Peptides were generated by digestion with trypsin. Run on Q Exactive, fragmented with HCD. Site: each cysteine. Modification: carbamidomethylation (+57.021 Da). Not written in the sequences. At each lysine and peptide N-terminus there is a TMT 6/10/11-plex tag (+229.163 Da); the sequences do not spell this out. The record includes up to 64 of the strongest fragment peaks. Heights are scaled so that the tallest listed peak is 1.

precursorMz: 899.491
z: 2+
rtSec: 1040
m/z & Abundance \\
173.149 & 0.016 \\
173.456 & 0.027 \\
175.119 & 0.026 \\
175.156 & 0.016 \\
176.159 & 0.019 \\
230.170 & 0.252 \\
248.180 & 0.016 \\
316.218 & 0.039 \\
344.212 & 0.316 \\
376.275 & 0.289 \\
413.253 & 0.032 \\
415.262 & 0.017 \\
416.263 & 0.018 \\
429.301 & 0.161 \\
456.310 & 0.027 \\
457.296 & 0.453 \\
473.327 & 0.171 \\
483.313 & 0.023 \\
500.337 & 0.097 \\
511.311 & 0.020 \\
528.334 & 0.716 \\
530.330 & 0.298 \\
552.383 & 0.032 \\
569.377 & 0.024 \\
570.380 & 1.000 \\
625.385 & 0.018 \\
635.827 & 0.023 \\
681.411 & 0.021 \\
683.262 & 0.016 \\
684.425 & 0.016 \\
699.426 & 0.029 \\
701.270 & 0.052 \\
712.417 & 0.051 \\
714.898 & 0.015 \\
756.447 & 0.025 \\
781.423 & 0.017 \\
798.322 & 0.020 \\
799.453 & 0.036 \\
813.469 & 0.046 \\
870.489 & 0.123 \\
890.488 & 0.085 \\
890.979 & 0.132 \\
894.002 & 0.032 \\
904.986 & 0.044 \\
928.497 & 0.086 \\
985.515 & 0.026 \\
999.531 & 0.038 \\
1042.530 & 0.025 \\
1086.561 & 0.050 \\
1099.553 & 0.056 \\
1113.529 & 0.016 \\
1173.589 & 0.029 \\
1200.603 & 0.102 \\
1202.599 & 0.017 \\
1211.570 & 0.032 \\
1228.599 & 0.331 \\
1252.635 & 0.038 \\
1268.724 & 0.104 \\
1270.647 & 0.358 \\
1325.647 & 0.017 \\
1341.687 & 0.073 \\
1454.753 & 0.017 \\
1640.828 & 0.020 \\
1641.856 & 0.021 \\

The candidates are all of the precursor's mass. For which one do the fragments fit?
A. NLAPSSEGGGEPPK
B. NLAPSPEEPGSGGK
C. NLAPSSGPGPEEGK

Answer: A (NLAPSSEGGGEPPK).

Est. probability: 99%
Fragment ions: 230.17: tag ion, 316.22: a1, 344.21: b1, 376.28: y1, 429.30: a2, 457.30: b2, 473.33: y2, 500.34: a3, 511.31: b3-17, 528.33: b3, 570.38: y3, 625.39: b4, 635.83: y11^2, 681.41: y4-18, 684.43: a5, 699.43: y4, 712.42: b5, 756.45: y5, 799.45: b6, 813.47: y6, 870.49: y7, 890.49: p-18^2, 890.98: p-17^2, 928.50: b7, 985.52: b8, 999.53: y8, 1042.53: b9, 1086.56: y9, 1099.55: b10, 1173.59: y10, 1200.60: a11, 1211.57: b11-17, 1228.60: b11, 1252.64: y11-18, 1270.65: y11, 1325.65: b12, 1341.69: y12, 1454.75: y13